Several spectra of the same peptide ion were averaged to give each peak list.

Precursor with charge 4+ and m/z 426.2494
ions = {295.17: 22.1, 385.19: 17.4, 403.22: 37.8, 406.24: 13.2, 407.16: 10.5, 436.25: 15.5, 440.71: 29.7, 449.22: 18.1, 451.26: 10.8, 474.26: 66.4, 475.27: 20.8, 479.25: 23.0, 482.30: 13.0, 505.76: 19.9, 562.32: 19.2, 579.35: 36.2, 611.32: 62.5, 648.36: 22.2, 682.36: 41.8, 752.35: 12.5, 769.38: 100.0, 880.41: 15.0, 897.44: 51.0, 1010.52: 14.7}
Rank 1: KKPPGAILQSAHAVER (confidence 99%)
Modifications: none; Molecular formula: C75H128N24O21
Interpreted peaks:
403.22 y3
474.26 y4
611.32 y5
682.36 y6
769.38 y7
385.19 y7^2
897.44 y8
449.22 y8^2
1010.52 y9
505.76 y9^2
579.35 b6
752.35 y7-NH3
880.41 y8-NH3
440.71 y8-NH3^2
436.25 int PPGAI
475.27 y4 iso1

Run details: The biological source of the sample is Zea mays. Tandem mass spectra were obtained by CID.